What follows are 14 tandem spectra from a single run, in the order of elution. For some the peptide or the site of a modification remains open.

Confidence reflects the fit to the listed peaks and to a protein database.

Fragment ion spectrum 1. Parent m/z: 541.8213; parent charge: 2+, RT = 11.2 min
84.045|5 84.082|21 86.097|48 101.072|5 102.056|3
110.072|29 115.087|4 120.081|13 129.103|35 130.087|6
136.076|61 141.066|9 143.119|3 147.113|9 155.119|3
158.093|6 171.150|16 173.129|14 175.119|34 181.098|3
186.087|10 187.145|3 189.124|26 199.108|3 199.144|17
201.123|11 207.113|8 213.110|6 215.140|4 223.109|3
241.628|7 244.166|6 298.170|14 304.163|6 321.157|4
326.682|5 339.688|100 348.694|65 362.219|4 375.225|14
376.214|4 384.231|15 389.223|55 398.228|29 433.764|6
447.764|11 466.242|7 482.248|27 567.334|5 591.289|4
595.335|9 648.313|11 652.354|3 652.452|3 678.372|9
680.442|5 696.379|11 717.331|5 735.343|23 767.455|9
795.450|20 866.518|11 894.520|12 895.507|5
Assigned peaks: imm. L/I (86.097), imm. H (110.072), int VV-CO (171.150), int TV-CO (173.129), int IT-CO (187.145), y2 (189.124), int VV (199.144), int TV (201.123), int IT (215.140), b5²⁺ (298.170), b6-H2O²⁺ (339.688), b6²⁺ (348.694), b7-H2O²⁺ (389.223), b7²⁺ (398.228), b8²⁺ (447.764), b4 (482.248), a5 (567.334), b5 (595.335), b6-H2O (678.372), b6 (696.379), a7 (767.455), b7 (795.450), a8 (866.518), b8 (894.520)
Candidate: RTSHITVVVA
P(correct): 95%
Competing matches: none found

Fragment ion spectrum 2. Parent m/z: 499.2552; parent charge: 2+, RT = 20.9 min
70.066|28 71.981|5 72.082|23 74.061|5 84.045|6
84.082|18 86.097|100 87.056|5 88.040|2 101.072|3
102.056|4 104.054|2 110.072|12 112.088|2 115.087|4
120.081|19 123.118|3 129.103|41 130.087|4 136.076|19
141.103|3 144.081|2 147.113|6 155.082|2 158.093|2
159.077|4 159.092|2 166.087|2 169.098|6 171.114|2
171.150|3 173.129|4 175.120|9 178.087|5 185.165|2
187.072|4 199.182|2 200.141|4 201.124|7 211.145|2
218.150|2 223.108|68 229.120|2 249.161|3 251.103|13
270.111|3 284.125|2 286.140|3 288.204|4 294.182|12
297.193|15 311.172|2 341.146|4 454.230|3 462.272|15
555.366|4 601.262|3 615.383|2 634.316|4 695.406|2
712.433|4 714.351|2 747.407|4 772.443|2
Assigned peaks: imm. P (70.066), imm. K-NH3 (84.082), imm. L/I (86.097), imm. D (88.040), imm. F (120.081), imm. Y (136.076), int PA-CO (141.103), y1 (166.087), int PA (169.098), int IG (171.114), int AK (200.141), a2 (223.108), b2 (251.103), int GDP (270.111), int DPA (284.125), int IGD (286.140), y2 (294.182), int PAK (297.193), int GDPA (341.146), y4 (462.272), y6 (634.316), y7 (747.407)
Candidate: SYIGDPAKF
P(correct): 40%
Competing matches: SYLGDPAKF (prob. 10%); other (prob. 50%)
I/L variants: identical fragment masses.

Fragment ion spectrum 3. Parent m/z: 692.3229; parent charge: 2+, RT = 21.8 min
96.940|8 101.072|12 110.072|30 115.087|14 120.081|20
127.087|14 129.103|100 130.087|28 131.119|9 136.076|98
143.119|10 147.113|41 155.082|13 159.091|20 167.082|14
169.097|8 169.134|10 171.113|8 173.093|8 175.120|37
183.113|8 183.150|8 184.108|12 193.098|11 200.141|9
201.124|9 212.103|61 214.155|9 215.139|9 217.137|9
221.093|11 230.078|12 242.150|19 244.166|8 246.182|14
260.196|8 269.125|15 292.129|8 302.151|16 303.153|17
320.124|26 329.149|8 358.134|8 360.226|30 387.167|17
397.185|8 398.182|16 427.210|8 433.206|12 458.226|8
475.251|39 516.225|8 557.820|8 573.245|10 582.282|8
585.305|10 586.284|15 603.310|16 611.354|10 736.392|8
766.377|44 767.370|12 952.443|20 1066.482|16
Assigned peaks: imm. Q (101.072), y1-H2O (129.103), y1-NH3 (130.087), imm. Y (136.076), y1 (147.113), imm. W (159.091), a2 (193.098), b2 (221.093), y2 (246.182), int GPN (269.125), int N[+0.9840]NV (329.149), int QN[+0.9840]N (358.134), y3 (360.226), int PNW (398.182), y4-NH3 (458.226), y4 (475.251), y9²⁺ (582.282), y5-NH3 (586.284), y5 (603.310), y6 (766.377), y7 (952.443), y8 (1066.482)
Candidate: YGPNWYQN[+0.9840]NVK
P(correct): 90%
Competing matches: YGPNWYQNN[+0.9840]VK (prob. 10%)
The site of the modification is ambiguous.

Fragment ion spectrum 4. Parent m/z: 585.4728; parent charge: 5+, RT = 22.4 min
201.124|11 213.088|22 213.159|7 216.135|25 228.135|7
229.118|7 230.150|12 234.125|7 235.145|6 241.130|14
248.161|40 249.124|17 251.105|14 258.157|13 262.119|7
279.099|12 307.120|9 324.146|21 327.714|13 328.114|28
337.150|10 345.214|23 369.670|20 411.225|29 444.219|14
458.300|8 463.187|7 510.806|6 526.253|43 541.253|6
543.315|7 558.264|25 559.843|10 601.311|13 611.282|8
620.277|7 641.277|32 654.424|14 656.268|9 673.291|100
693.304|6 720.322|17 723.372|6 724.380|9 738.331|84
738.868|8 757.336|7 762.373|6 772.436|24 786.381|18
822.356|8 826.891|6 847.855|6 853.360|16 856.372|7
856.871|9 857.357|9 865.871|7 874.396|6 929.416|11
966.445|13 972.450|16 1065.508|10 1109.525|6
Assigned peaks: int DL-CO (201.124), int DP (213.088), int VI (213.159), int SK (216.135), int DL (229.118), y2-H2O (230.150), b2-NH3 (241.130), y2 (248.161), int DY-CO (251.105), b2 (258.157), int DY (279.099), int WH (324.146), int DPD (328.114), b6²⁺ (337.150), y6²⁺ (369.670), y3 (411.225), b4 (444.219), y4 (526.253), b5 (558.264), y5 (641.277), b6-NH3 (656.268), b6 (673.291), b11²⁺ (693.304), y6-H2O (720.322), y6 (738.331), b12²⁺ (757.336), b7 (786.381), y7 (853.360), b14-H2O²⁺ (856.372), b14-H2O²⁺+i (856.871), b15²⁺ (929.416), y8 (966.445), b8 (972.450), y9 (1065.508), b9 (1109.525)
Candidate: TREGNDLWHEM[+15.9949]QESKVIDPDDYTK as its M+1 isotope
P(correct): 98%
Competing matches: none found

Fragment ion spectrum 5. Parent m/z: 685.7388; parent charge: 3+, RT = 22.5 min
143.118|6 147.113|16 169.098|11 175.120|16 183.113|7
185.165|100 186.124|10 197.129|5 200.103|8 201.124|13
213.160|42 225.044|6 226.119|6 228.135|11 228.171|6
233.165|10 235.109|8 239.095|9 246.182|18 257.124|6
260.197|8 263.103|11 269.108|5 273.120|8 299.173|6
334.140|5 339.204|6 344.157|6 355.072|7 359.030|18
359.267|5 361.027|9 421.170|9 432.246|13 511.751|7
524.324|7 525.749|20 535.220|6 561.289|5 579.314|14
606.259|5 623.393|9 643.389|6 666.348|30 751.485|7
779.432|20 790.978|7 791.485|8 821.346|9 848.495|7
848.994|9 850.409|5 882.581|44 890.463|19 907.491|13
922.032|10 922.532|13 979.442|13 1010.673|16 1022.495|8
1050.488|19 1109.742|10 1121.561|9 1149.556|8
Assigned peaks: y1 (147.113), a2 (185.165), b2 (213.160), int PAG (226.119), int GQA (257.124), y2 (260.197), int SGQ (273.120), int AQV (299.173), int PAGL (339.204), int SGQA (344.157), y3 (359.267), int PAGLK[+57.0215] (524.324), int PAGLK[+57.0215]V (623.393), y15²⁺ (790.978), y15²⁺+i (791.485), y16²⁺ (848.495), y16²⁺+i (848.994), y8 (882.581), y17²⁺ (922.032), y17²⁺+i (922.532), y9 (1010.673), y10 (1109.742)
Candidate: VLFDSGQAQVKPAGLK[+57.0215]VLK
P(correct): 70%
Competing matches: other (prob. 30%)

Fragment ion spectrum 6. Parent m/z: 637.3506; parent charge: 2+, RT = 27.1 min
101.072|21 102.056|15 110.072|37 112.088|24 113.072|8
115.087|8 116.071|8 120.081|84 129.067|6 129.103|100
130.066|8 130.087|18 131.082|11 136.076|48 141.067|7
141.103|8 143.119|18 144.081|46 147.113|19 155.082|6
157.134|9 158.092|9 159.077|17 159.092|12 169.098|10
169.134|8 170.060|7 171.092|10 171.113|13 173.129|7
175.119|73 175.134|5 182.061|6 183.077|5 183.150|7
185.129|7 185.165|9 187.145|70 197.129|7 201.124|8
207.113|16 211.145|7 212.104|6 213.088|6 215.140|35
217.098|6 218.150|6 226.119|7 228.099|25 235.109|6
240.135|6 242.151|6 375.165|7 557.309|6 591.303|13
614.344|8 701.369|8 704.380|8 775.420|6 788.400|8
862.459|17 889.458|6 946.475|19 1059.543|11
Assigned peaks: imm. R-NH3 (112.088), imm. W (159.092), a2 (187.145), b2-H2O (197.129), b2 (215.140), y4 (557.309), y5 (614.344), y6 (701.369), y7 (788.400), y8 (889.458), y9 (946.475), y10 (1059.543)
Candidate: TLLGTSSGPVRW
P(correct): 95%
Competing matches: none found

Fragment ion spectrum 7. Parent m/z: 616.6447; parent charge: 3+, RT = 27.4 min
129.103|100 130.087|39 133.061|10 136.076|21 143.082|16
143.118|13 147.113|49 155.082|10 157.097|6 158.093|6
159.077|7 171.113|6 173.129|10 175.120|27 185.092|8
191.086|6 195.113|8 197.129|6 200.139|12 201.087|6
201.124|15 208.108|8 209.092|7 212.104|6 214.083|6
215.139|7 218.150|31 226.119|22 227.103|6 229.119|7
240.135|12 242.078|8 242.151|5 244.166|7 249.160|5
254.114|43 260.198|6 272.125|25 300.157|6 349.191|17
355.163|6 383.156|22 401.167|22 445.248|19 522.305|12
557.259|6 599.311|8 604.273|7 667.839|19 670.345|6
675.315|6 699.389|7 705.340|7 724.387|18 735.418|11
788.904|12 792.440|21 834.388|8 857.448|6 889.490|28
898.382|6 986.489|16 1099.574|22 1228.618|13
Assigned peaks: y1-H2O (129.103), y1-NH3 (130.087), y1 (147.113), y2-H2O (200.139), b3²⁺ (201.087), y2-NH3 (201.124), y2 (218.150), b2-H2O (254.114), b2 (272.125), y3 (349.191), b3-H2O (383.156), b3 (401.167), y13²⁺ (667.839), y14²⁺ (724.387), y15²⁺ (788.904)
Candidate: [+27.9949]-DKELSGLRGDLSAEMAK
P(correct): 40%
Competing matches: other (prob. 60%)

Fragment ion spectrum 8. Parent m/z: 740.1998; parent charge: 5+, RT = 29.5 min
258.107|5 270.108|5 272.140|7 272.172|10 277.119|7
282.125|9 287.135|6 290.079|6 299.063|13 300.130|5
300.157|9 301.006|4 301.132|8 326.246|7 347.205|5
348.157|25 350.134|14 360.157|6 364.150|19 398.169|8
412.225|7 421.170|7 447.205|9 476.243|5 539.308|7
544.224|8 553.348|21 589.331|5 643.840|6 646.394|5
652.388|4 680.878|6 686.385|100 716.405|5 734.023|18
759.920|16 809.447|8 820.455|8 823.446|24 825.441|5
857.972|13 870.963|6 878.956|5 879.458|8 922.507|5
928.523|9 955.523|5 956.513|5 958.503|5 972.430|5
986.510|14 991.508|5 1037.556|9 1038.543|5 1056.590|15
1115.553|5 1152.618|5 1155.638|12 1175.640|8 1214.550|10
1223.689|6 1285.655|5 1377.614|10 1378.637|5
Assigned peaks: b3 (350.134), b4 (421.170), y5 (539.308), y6 (652.388), y13²⁺ (680.878), y16²⁺ (809.447), y17²⁺ (857.972), b20²⁺ (991.508), y12 (1223.689)
Candidate: YADAIDAINGAGRPVVAVDLPSGLHADTGKVLGHAVR as its M+1 isotope
P(correct): 30%
Competing matches: YADAIDAIN[+0.9840]GAGRPVVAVDLPSGLHADTGKVLGHAVR (prob. 30%); other (prob. 40%)
The extra dalton could be deamidation or an isotope peak.

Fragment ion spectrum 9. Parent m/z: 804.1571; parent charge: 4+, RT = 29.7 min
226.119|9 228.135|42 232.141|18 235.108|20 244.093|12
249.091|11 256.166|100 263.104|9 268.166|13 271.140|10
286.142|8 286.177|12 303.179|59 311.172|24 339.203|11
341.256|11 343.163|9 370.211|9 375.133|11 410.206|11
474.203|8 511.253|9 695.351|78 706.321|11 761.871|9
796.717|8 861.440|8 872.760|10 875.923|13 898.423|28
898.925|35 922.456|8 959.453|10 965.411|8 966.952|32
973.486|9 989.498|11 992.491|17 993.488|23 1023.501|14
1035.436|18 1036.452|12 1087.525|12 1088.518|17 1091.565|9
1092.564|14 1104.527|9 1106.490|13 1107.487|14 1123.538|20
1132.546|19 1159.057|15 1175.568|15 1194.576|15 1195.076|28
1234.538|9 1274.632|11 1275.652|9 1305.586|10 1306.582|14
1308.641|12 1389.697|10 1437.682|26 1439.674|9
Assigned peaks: int GGL (228.135), y2 (232.141), int EGG (244.093), b3 (256.166), int ALT-H2O (268.166), int ALT (286.177), y3 (303.179), int AAAE (343.163), y13²⁺ (695.351), y23³⁺ (796.717), y17²⁺ (898.423), y17²⁺+i (898.925), y18²⁺ (966.952), y19²⁺ (1023.501), y21²⁺ (1123.538), y11 (1132.546), y22²⁺ (1159.057), y23²⁺ (1194.576), y23²⁺+i (1195.076), y13 (1389.697)
Candidate: ALALTEGGLAAAEIHGYADTRPVMANTTDAGR
P(correct): 90%
Competing matches: none found

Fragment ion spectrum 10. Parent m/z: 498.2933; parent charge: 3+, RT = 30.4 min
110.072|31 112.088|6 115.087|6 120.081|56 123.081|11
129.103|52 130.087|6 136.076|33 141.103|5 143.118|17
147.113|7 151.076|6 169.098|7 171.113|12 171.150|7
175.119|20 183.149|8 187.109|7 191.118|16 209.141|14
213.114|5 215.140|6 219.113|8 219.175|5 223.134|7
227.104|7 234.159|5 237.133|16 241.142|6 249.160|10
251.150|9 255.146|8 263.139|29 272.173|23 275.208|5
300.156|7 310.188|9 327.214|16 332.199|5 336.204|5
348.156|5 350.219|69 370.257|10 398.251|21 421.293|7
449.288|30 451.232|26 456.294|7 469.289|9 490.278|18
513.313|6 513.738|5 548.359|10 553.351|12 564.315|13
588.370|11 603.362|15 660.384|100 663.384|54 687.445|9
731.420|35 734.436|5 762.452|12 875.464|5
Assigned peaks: imm. H (110.072), imm. R-NH3 (112.088), imm. F (120.081), int AP-CO (141.103), int VA-CO (143.118), int AP (169.098), int VA (171.113), int HV-CO (209.141), int HV (237.133), int LH (251.150), y2 (263.139), int GLR (327.214), b6²⁺ (332.199), int HVV (336.204), b3 (350.219), int AGLR (398.251), a4 (421.293), b4 (449.288), int HVVD (451.232), y4 (490.278), b5 (548.359), y5 (603.362), y6 (660.384), b6 (663.384), y7 (731.420), b7 (762.452)
Candidate: VLHVVDVAGLRAPF
P(correct): 99%
Competing matches: none found

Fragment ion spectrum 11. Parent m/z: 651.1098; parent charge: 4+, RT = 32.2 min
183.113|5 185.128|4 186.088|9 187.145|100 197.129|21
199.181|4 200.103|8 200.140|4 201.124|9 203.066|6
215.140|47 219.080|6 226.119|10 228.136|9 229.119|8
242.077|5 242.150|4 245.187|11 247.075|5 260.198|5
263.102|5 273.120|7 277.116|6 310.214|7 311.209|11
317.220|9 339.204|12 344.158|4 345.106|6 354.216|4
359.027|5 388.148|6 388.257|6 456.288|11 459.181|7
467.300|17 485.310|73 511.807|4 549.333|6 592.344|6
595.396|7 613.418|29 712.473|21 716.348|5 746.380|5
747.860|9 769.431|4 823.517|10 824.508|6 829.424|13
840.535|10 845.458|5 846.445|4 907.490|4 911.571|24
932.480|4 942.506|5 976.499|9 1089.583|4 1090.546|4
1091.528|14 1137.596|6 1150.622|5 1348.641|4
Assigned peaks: int GQ (186.088), a2 (187.145), b2-H2O (197.129), int QA (200.103), int QV-CO (200.140), int IN[+0.9840]-CO (201.124), int DS (203.066), b2 (215.140), int N[+0.9840]M-CO (219.080), int PAG (226.119), int QV (228.136), int IN[+0.9840] (229.119), int AGL (242.150), int N[+0.9840]M (247.075), y2 (260.198), int FD (263.102), int SGQ (273.120), b3-H2O (310.214), y3 (317.220), int PAGL (339.204), int SGQA (344.158), int KPAG (354.216), int DSGQ (388.148), y4 (388.257), y9²⁺ (456.288), y5 (485.310), y10-NH3²⁺ (511.807), y12²⁺ (592.344), y7 (712.473), y8 (840.535), y9 (911.571), y21²⁺ (1137.596)
Candidate: LTIN[+0.9840]MVDRVLFDSGQAQVKPAGLK
P(correct): 80%
Competing matches: other (prob. 20%)

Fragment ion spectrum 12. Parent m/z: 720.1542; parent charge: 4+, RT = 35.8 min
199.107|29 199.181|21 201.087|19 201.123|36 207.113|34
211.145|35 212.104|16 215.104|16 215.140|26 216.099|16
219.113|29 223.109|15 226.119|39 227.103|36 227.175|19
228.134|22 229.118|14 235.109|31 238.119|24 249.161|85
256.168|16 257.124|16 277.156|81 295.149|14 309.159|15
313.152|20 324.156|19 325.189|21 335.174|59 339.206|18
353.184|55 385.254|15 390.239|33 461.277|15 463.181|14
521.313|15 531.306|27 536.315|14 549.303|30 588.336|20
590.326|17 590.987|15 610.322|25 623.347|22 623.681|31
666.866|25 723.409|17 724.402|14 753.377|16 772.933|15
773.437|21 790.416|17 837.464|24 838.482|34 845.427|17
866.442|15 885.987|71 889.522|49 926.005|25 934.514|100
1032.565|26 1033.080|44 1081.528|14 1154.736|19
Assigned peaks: int APG (226.119), a2 (249.161), b2 (277.156), y2-NH3 (295.149), int PPE (324.156), int LAPG (339.206), int PGPT (353.184), b3 (390.239), b4 (461.277), int PGPTPV (549.303), y15³⁺ (590.987), y10²⁺ (610.322), y16³⁺ (623.347), y16³⁺+i (623.681), y11²⁺ (666.866), y12²⁺ (723.409), y13²⁺ (772.933), y13²⁺+i (773.437), y6 (790.416), y14²⁺ (837.464), y15²⁺ (885.987), y16-NH3²⁺ (926.005), y16²⁺ (934.514), y18²⁺ (1032.565)
Candidate: YLLAPGPTPVPPEVLLAMARPMIHHR as its M+1 isotope
P(correct): 90%
Competing matches: none found

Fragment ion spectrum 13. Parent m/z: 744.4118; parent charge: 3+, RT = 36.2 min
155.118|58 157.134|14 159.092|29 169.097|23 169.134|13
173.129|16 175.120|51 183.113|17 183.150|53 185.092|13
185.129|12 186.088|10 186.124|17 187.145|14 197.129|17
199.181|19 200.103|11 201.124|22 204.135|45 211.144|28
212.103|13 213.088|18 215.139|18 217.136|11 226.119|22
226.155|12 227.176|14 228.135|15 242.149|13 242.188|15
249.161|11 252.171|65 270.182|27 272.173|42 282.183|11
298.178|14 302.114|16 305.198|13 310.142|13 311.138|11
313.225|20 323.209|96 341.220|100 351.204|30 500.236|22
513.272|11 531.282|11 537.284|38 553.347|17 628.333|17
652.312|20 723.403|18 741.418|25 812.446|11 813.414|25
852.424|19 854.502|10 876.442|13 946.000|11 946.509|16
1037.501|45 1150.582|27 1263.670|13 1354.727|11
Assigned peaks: imm. W (159.092), int AP (169.097), int IS-CO (173.129), int IS-H2O (183.113), int PI-CO (183.150), int GQ (186.088), y2-H2O (186.124), int LI-CO (199.181), int IS (201.124), y2 (204.135), int PI (211.144), int LI (227.176), a2 (242.188), b2-H2O (252.171), b2 (270.182), int API (282.183), int PIS (298.178), int DW (302.114), a3 (313.225), b3-H2O (323.209), b3 (341.220), y3 (351.204), int PISSD (500.236), y4 (537.284), int PISSDK (628.333), y5 (652.312), y7 (852.424), y17²⁺ (946.000), y17²⁺+i (946.509), y9 (1037.501), y10 (1150.582), y11 (1263.670)
Candidate: [+27.9949]-IKAPISSDKLIGQTVDWFGK
P(correct): 70%
Competing matches: IK[+27.9949]APISSDKLIGQTVDWFGK (prob. 15%); other (prob. 15%)
The site of the modification is ambiguous.

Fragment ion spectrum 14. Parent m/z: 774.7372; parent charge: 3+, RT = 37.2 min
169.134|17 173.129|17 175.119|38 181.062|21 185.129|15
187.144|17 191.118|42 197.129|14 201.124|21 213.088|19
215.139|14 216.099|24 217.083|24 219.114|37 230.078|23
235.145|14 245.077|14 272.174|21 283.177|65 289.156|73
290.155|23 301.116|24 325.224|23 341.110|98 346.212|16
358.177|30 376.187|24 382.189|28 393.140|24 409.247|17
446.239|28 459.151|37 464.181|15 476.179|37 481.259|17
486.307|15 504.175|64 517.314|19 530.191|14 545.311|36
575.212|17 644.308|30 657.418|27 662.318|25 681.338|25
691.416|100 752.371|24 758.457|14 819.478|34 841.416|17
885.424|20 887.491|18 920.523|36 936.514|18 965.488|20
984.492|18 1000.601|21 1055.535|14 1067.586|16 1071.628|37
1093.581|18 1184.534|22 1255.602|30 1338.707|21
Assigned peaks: int PGK (283.177), b2 (289.156), y6²⁺ (346.212), b3-H2O (358.177), b3 (376.187), int PFH (382.189), y3 (409.247), int PGKY (446.239), int PFHV (481.259), int PGKYV (545.311), int PFHVAE (681.338), y6 (691.416), b13²⁺ (752.371), y8 (819.478), b7 (885.424), y9 (920.523), y18-NH3²⁺ (965.488), b8 (984.492), b9 (1055.535), y10 (1067.586), b11 (1255.602), y13 (1338.707)
Candidate: [+27.9949]-FLSQPFHVAEAFTGAPGKYVK
P(correct): 70%
Competing matches: other (prob. 30%)

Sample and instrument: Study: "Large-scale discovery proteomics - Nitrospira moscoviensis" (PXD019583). The sample originates from Nitrospira moscoviensis. Sample details: strain: M-1; genome: NZ_CP011801.1; material: cells; medium: NOB mineral salts medium with nitrite; setting: membrane bioreactor, steady state; extract: membrane protein fraction (DDM solubilised). Digest: trypsin. These spectra were measured on Q Exactive.